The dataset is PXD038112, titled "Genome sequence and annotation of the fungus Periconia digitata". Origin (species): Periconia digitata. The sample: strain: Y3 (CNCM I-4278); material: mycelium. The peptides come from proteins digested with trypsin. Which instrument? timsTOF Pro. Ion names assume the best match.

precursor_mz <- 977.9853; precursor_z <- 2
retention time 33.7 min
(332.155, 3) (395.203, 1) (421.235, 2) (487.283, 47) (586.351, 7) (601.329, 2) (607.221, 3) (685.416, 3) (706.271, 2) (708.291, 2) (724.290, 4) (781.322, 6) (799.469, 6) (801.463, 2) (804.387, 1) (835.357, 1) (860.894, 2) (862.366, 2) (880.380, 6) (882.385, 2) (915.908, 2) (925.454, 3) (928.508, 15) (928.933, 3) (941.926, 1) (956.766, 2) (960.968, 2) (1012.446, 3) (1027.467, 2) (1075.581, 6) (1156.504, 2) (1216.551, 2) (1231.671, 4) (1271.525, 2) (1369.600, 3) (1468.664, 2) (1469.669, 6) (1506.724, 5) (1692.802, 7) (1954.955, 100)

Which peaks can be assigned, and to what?
487.28 = y5, 586.35 = y6 +V, 685.42 = y7 +V, 799.47 = y8 +N, 928.51 = y9 +E, 1075.58 = y10 +F, 1231.67 = y12 +GV, 1506.72 = y14 +DC[Carbamidomethyl], 1692.80 = y16 +SV, 724.29 = b6, 781.32 = b7 +G, 880.38 = b8 +V, 1027.47 = b9 +F, 1156.50 = b10 +E, 1369.60 = b12 +NV, 1468.66 = b13 +V, 332.16 = b3-H2O, 862.37 = b8-H2O, 1954.96 = parent

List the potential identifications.
VYSVDC[Carbamidomethyl]GVFENVVPAATK
Match confidence: high

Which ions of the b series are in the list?
b6, b7, b8, b9, b10, b12 and b13.

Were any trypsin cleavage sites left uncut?
Zero missed sites.